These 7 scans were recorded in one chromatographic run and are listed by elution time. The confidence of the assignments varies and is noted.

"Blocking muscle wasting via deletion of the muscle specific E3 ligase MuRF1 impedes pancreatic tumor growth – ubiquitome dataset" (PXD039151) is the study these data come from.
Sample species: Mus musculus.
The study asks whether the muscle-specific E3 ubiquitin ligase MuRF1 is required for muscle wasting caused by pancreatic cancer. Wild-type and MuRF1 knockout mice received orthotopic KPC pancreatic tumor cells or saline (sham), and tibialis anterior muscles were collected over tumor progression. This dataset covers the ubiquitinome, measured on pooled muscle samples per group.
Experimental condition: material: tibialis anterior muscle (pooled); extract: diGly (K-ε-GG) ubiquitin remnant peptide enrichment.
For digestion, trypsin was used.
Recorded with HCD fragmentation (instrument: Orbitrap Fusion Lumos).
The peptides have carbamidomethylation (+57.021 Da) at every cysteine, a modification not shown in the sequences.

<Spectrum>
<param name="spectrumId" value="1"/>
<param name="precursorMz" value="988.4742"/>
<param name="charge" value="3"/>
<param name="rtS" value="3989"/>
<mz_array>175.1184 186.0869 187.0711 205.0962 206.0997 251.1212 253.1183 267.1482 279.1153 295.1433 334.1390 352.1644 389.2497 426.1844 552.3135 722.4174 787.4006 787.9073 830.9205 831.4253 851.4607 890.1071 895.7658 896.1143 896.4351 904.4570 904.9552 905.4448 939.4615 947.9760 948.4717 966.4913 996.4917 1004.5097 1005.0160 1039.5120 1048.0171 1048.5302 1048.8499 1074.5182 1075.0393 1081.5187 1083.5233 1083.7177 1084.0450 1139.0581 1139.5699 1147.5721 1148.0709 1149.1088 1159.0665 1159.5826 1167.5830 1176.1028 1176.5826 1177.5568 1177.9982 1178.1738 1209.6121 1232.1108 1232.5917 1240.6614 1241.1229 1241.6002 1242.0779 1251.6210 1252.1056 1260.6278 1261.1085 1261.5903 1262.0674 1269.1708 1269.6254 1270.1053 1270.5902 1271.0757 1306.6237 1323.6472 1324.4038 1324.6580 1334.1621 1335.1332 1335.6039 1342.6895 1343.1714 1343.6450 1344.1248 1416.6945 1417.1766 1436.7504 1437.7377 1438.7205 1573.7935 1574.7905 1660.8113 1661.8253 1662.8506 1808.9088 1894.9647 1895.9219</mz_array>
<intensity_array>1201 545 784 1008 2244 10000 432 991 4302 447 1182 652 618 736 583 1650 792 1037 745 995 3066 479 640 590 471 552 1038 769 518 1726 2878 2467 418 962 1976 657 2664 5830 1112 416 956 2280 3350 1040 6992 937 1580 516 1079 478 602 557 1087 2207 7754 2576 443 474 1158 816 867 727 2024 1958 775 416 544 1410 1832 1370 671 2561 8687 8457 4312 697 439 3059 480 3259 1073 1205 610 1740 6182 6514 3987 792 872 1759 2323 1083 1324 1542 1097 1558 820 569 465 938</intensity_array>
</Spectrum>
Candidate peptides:
- MFFGEGQASLSFSHLN(+0.98)KDDEGLYTLR [probable, 85%]
- none of these [unlikely, 15%]
Interpreted peaks:
mz,ion
175.1184,y1
389.2497,y3
552.3135,y4
722.4174,y6
851.4607,y7
966.4913,y8
1081.5187,y9
1209.6121,y10
1324.6580,y11
1437.7377,y12
1574.7905,y13
787.9073,y13 2+
1661.8253,y14
831.4253,y14 2+
1808.9088,y15
904.9552,y15 2+
1895.9219,y16
948.4717,y16 2+
1005.0160,y17 2+
1048.5302,y18 2+
1084.0450,y19 2+
1148.0709,y20 2+
1176.5826,y21 2+
1241.1229,y22 2+
1269.6254,y23 2+
1343.1714,y24 2+
895.7658,y24 3+
1416.6945,y25 2+
279.1153,b2
426.1844,b3
1306.6237,y11-H2O
896.4351,y15-NH3 2+
939.4615,y16-H2O 2+
996.4917,y17-NH3 2+
1039.5120,y18-H2O 2+
1075.0393,y19-H2O 2+
1139.0581,y20-H2O 2+
1139.5699,y20-NH3 2+
1167.5830,y21-H2O 2+
1232.1108,y22-H2O 2+
1232.5917,y22-NH3 2+
1260.6278,y23-H2O 2+
1261.1085,y23-NH3 2+
1334.1621,y24-H2O 2+
251.1212,a2
186.0869,int. GQ
187.0711,int. GE
295.1433,int. FF

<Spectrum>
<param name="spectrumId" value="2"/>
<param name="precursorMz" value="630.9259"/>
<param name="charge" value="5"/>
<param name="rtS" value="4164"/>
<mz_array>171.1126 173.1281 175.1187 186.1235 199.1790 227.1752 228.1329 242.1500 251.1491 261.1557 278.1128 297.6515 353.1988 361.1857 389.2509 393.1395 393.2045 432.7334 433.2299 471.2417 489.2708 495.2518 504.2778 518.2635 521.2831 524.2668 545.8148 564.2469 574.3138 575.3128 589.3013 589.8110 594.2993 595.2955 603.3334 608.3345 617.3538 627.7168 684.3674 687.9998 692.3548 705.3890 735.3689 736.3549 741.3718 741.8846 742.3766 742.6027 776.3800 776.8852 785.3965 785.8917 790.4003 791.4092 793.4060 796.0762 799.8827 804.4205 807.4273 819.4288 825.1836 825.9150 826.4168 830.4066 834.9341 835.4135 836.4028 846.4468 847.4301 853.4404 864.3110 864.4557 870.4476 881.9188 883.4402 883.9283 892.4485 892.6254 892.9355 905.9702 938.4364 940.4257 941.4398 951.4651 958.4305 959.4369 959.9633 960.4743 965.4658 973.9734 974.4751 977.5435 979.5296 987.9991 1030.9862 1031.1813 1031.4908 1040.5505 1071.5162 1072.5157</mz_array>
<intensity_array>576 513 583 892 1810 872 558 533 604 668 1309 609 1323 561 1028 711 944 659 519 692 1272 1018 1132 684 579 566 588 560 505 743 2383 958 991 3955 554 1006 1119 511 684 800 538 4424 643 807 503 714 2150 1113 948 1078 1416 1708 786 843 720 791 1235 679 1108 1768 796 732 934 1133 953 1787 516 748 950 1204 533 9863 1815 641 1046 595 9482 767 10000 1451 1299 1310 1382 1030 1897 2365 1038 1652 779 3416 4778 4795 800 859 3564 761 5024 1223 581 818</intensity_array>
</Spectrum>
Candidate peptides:
- GKAEAHFSLVHYAGTVDYNIIGW(+3.99)LDKNK [probable, 90%]
Interpreted peaks:
mz,ion
261.1557,y2
389.2509,y3
504.2778,y4
617.3538,y5
807.4273,y6
864.4557,y7
432.7334,y7 2+
977.5435,y8
489.2708,y8 2+
545.8148,y9 2+
684.3674,y11 2+
741.8846,y12 2+
791.4092,y13 2+
870.4476,y15 2+
905.9702,y16 2+
186.1235,b2
594.2993,b6
297.6515,b6 2+
741.3718,b7
471.2417,b9 2+
1040.5505,b10
589.3013,b11 2+
393.2045,b11 3+
785.3965,b15 2+
834.9341,b16 2+
892.4485,b17 2+
595.2955,b17 3+
973.9734,b18 2+
1030.9862,b19 2+
790.4003,y6-NH3
846.4468,y7-H2O
847.4301,y7-NH3
776.3800,b15-H2O 2+
776.8852,b15-NH3 2+
825.9150,b16-H2O 2+
826.4168,b16-NH3 2+
883.4402,b17-H2O 2+
883.9283,b17-NH3 2+
965.4658,b18-NH3 2+
171.1126,int. IG
199.1790,int. II-CO
227.1752,int. II
228.1329,int. NI
278.1128,int. YN
361.1857,int. IGW(+3.99)
393.1395,int. DYN
785.8917,b15 2+ isotope
974.4751,b18 2+ isotope
1031.4908,b19 2+ isotope

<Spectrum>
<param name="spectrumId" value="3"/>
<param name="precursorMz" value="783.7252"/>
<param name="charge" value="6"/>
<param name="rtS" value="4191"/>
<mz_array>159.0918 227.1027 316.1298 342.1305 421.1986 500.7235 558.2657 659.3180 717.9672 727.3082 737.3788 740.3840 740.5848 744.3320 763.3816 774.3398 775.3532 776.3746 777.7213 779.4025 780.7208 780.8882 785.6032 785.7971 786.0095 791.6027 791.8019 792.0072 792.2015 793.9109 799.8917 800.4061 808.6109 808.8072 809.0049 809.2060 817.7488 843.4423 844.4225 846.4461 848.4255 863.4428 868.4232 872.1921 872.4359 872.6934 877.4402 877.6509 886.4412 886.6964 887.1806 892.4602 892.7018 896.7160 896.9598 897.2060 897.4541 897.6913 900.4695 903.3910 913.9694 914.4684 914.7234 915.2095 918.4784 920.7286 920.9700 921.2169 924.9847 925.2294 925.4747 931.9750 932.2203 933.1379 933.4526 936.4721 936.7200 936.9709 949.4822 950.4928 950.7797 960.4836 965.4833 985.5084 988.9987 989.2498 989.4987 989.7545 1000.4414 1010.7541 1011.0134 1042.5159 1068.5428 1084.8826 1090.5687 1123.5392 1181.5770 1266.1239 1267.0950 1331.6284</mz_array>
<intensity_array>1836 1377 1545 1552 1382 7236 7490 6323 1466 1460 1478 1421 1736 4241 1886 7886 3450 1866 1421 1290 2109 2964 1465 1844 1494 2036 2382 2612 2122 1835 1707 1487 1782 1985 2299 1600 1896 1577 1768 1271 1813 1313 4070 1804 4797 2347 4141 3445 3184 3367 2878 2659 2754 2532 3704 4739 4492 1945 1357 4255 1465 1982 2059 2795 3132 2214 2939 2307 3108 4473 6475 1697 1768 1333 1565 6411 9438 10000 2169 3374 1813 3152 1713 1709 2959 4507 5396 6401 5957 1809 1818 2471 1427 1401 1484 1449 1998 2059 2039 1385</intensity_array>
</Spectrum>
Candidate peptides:
- WEKDGQPLSLGPHIEIVHEGLDYYALHIRDTLPEDTGYYR at M+1 [probable, 90%]
Interpreted peaks:
mz,ion
558.2657,y4
659.3180,y5
774.3398,y6
903.3910,y7
1000.4414,y8
500.7235,y8 2+
799.8917,y13 2+
868.4232,y14 2+
960.4836,y16 2+
1123.5392,y18 2+
1266.1239,y21 2+
1181.5770,y30 3+
316.1298,b2
744.3320,b6
421.1986,b7 2+
844.4225,b15 2+
950.4928,b17 2+
779.4025,b21 3+
817.7488,b22 3+
727.3082,b6-NH3
936.4721,b8-H2O
892.4602,b16-NH3 2+
780.7208,prec-NH3 6+
342.1305,int. PED
159.0918,imm. W
780.8882,prec-NH3 6+ isotope

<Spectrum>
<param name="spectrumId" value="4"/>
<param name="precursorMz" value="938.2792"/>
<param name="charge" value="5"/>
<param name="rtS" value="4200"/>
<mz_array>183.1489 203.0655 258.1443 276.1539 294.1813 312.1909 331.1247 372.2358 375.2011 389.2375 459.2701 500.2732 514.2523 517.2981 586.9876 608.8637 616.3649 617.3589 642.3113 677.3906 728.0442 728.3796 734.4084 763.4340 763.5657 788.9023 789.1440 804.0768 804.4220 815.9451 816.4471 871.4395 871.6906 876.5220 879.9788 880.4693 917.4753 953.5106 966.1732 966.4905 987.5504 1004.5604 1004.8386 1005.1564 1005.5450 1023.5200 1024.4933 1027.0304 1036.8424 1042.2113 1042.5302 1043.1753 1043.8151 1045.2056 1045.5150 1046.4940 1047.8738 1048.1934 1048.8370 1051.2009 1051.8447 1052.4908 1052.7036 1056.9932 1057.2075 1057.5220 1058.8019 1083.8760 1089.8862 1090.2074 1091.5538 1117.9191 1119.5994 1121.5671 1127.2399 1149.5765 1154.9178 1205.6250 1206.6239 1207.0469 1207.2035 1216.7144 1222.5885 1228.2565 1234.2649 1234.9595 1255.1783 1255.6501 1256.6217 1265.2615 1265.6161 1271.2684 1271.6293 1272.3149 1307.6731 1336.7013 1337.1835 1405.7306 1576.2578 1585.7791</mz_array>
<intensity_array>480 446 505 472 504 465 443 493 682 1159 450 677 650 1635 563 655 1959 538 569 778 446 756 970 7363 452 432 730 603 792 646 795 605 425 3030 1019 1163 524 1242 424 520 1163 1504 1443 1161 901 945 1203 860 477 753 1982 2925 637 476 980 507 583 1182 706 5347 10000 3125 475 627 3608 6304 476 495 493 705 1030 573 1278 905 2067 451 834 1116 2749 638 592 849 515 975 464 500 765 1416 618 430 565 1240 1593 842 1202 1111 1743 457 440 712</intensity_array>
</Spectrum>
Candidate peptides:
- SKRPPTHITVVHNYQFFELDVYHSDGTPLTSDQIFVQLEK at M+1 [confident, 99%]
Interpreted peaks:
mz,ion
276.1539,y2
389.2375,y3
517.2981,y4
616.3649,y5
763.4340,y6
876.5220,y7
1004.5604,y8
1119.5994,y9
1206.6239,y10
1307.6731,y11
372.2358,b3
459.2701,b8 2+
1216.7144,b11
608.8637,b11 2+
677.3906,b12 2+
734.4084,b13 2+
815.9451,b14 2+
879.9788,b15 2+
586.9876,b15 3+
953.5106,b16 2+
1027.0304,b17 2+
1091.5538,b18 2+
728.0442,b18 3+
1205.6250,b20 2+
804.0768,b20 3+
1336.7013,b22 2+
966.1732,b24 3+
1023.5200,b26 3+
1057.2075,b27 3+
1127.2399,b29 3+
1228.2565,b32 3+
258.1443,y2-H2O
500.2732,y4-NH3
987.5504,y8-NH3
1576.2578,b27-H2O 2+
294.1813,int. TPL-H2O
312.1909,int. TPL
331.1247,int. SDQ
375.2011,int. FVQ
514.2523,int. PLTSD
642.3113,int. PLTSDQ
728.3796,b18 3+ isotope
816.4471,b14 2+ isotope

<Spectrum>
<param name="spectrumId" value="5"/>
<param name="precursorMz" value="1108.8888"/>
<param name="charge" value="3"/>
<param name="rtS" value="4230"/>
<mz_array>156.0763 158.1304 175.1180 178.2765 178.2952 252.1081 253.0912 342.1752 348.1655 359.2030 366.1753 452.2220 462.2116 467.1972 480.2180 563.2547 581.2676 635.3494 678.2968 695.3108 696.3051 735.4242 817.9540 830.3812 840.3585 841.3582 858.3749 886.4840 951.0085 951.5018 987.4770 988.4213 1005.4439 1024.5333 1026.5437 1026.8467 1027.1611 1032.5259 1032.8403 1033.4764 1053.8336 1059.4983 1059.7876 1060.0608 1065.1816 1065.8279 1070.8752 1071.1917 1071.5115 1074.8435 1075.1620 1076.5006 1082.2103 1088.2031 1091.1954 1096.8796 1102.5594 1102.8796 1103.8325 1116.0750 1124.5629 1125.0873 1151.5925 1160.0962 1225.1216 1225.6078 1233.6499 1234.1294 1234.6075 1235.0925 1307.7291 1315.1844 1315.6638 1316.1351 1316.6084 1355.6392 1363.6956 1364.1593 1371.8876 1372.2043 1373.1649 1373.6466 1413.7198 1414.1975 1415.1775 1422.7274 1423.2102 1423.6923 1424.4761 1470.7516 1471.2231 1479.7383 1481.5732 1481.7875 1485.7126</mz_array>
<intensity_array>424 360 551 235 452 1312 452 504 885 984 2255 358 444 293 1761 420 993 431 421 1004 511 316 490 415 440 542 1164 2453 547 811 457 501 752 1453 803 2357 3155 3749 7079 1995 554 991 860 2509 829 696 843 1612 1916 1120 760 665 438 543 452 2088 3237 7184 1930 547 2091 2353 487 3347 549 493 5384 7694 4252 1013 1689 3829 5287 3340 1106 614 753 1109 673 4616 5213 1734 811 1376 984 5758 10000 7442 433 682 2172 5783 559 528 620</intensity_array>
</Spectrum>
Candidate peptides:
- LDHNTNYFAEAFEHNGRPYSLLVYIPSR at M+1 [probable, 90%]
Interpreted peaks:
mz,ion
175.1180,y1
359.2030,y3
635.3494,y5
1307.7291,y11
817.9540,y14 2+
886.4840,y15 2+
951.0085,y16 2+
1024.5333,y17 2+
1060.0608,y18 2+
1124.5629,y19 2+
1160.0962,y20 2+
1233.6499,y21 2+
1315.1844,y22 2+
1372.2043,y23 2+
1422.7274,y24 2+
1479.7383,y25 2+
366.1753,b3
480.2180,b4
581.2676,b5
695.3108,b6
348.1655,b6 2+
858.3749,b7
1005.4439,b8
1076.5006,b9
342.1752,y3-NH3
1116.0750,y19-NH3 2+
1151.5925,y20-NH3 2+
1225.1216,y21-NH3 2+
1363.6956,y23-NH3 2+
1413.7198,y24-H2O 2+
1414.1975,y24-NH3 2+
1470.7516,y25-H2O 2+
1471.2231,y25-NH3 2+
462.2116,b4-H2O
563.2547,b5-H2O
678.2968,b6-NH3
840.3585,b7-H2O
841.3582,b7-NH3
988.4213,b8-NH3
452.2220,a4
830.3812,a7
1102.5594,prec-H2O 3+
1102.8796,prec-NH3 3+
252.1081,int. HN
253.0912,int. DH
467.1972,int. HNTN
951.5018,y16 2+ isotope

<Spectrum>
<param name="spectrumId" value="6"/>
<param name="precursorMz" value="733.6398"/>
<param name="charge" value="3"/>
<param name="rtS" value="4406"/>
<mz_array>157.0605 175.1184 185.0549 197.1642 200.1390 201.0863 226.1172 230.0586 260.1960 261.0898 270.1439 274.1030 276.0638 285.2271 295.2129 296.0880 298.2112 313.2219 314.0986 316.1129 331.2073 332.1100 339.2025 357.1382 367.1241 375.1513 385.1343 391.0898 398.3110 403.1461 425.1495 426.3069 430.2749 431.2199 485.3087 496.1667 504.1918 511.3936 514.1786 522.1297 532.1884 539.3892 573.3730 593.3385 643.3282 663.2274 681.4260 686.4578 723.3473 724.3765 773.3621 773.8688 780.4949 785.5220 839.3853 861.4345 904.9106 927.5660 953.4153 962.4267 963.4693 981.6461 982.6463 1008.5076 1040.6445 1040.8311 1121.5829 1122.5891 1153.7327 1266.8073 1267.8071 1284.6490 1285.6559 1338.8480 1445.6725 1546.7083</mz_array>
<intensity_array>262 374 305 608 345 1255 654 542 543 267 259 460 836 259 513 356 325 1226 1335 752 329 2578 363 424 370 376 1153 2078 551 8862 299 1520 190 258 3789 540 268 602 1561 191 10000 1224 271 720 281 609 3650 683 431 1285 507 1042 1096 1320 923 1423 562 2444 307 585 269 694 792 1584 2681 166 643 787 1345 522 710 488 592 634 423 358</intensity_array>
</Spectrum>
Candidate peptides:
- CDDMMTCYLFHMYVGVR at M+1 [probable, 90%]
Interpreted peaks:
mz,ion
175.1184,y1
331.2073,y3
430.2749,y4
593.3385,y5
724.3765,y6
861.4345,y7
431.2199,y7 2+
1008.5076,y8
1121.5829,y9
1284.6490,y10
773.3621,y12 2+
276.0638,b2
391.0898,b3
522.1297,b4
953.4153,y15-NH3 2+
773.8688,y12 2+ isotope
1122.5891,y9 isotope
1285.6559,y10 isotope

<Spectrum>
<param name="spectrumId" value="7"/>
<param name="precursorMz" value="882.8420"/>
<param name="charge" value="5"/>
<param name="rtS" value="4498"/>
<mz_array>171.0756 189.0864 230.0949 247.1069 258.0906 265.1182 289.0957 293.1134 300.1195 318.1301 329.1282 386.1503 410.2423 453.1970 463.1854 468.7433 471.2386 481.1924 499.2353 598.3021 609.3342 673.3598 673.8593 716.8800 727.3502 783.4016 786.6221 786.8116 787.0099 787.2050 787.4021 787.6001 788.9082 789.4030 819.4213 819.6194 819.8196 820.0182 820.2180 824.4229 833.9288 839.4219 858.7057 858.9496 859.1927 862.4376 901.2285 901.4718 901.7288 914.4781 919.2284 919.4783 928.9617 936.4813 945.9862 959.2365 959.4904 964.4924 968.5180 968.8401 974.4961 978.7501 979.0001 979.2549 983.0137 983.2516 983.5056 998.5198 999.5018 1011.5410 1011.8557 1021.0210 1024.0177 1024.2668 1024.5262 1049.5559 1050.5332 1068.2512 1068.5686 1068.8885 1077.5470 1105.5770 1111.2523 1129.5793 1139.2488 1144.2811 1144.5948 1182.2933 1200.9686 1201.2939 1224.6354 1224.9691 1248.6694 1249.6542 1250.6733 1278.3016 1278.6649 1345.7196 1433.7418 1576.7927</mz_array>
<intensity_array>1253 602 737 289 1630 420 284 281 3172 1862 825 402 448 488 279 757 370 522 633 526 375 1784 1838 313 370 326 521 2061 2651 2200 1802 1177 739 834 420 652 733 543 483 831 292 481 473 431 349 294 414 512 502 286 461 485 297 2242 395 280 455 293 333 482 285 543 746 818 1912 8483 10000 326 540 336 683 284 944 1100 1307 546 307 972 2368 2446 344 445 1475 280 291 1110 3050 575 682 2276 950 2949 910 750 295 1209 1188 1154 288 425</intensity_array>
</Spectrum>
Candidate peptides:
- STEYPCAGLVEGLEYSFRIYALNKAGSSPPSKPTEYVTAR at M+1 [likely, 80%]
- STEYPCAGLVEGLEYSFRIYALN(+0.98)KAGSSPPSKPTEYVTAR [unlikely, 10%]
Interpreted peaks for the first candidate:
mz,ion
609.3342,y5
839.4219,y7
936.4813,y8
468.7433,y8 2+
1248.6694,y11
1345.7196,y12
673.3598,y12 2+
716.8800,y13 2+
1576.7927,y15
788.9082,y15 2+
824.4229,y16 2+
968.5180,y26 3+
1111.2523,y30 3+
1144.2811,y31 3+
1200.9686,y33 3+
1224.6354,y34 3+
189.0864,b2
318.1301,b3
481.1924,b4
171.0756,b2-H2O
300.1195,b3-H2O
463.1854,b4-H2O
453.1970,a4
289.0957,int. CAG
329.1282,int. PCA
386.1503,int. PCAG
410.2423,int. PPSK
499.2353,int. PCAGL
598.3021,int. PCAGLV
673.8593,y12 2+ isotope
789.4030,y15 2+ isotope
1201.2939,y33 3+ isotope
1224.9691,y34 3+ isotope